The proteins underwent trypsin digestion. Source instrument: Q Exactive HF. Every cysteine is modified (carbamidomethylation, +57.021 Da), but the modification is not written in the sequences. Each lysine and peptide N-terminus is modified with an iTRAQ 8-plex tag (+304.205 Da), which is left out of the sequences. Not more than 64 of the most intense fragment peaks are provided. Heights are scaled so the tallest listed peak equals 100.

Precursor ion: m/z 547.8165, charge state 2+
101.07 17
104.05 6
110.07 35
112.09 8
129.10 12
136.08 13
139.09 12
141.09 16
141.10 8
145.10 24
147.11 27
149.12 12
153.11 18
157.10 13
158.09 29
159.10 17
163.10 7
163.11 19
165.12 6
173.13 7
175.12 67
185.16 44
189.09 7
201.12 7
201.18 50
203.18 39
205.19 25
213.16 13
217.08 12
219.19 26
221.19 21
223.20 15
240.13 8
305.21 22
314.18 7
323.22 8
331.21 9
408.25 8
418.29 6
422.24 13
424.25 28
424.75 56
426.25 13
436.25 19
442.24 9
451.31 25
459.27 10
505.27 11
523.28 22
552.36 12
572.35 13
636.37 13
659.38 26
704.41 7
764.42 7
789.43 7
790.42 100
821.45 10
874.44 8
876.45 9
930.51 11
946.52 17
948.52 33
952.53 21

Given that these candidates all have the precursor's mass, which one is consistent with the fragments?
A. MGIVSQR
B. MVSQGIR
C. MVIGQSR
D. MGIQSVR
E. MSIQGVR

Answer: E
The matched b and y ions number 3 for A, 3 for B, 3 for C, 4 for D and 10 for E.

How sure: high
Peak annotations: [(101.07, "imm. Q"), (104.05, "imm. M"), (112.09, "imm. R-NH3"), (158.09, "y1-NH3"), (175.12, "y1"), (314.18, "y3-NH3"), (331.21, "y3"), (436.25, "b1"), (442.24, "y4-NH3"), (459.27, "y4"), (505.27, "b2-H2O"), (523.28, "b2"), (572.35, "y5"), (636.37, "b3"), (659.38, "y6"), (764.42, "b4"), (821.45, "b5")]